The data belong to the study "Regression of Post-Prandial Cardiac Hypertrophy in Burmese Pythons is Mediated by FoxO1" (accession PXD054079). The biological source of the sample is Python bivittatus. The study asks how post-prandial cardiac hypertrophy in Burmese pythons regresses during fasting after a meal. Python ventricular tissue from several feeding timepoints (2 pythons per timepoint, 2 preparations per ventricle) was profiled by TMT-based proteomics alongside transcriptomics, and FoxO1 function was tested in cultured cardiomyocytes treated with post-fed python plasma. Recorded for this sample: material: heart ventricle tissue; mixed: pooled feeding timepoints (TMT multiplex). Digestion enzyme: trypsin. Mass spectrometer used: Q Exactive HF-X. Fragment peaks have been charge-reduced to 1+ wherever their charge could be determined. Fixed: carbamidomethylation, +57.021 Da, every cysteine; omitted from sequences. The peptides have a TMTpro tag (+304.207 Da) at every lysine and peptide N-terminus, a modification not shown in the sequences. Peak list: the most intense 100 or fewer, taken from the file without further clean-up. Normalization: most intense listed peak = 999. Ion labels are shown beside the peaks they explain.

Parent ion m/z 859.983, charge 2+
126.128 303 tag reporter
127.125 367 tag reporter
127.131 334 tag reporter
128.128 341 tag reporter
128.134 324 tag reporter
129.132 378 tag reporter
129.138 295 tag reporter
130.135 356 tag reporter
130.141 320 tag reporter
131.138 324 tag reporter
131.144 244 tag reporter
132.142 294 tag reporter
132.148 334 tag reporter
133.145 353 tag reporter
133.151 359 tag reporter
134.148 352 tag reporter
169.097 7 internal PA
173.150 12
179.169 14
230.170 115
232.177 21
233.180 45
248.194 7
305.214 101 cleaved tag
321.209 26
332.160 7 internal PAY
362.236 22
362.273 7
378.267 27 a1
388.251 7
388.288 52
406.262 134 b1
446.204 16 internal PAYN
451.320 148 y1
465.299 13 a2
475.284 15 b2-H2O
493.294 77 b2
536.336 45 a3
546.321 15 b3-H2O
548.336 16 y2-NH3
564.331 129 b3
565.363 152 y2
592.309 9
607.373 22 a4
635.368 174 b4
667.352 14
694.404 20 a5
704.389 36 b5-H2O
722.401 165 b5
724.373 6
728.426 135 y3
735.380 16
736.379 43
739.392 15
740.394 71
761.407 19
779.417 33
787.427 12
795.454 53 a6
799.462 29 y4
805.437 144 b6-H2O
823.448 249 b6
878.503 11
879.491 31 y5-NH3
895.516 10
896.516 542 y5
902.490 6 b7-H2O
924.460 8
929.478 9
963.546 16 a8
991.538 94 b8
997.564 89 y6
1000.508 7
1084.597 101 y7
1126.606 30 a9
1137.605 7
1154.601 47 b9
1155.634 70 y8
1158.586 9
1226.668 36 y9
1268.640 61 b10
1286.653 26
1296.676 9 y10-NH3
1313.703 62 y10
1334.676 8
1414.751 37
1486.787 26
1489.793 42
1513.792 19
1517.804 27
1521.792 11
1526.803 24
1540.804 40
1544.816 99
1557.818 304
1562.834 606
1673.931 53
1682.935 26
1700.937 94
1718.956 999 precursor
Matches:
1. TSAASTPAYNK: 99%
Mods: only the fixed ones
Elemental formula: C63[13C]14H125N15[15N]4O24
Explained intensity: 82%
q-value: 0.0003
Species: Python bivittatus
Observed mass: 1717.951 Da
Residues the ladder does not order: none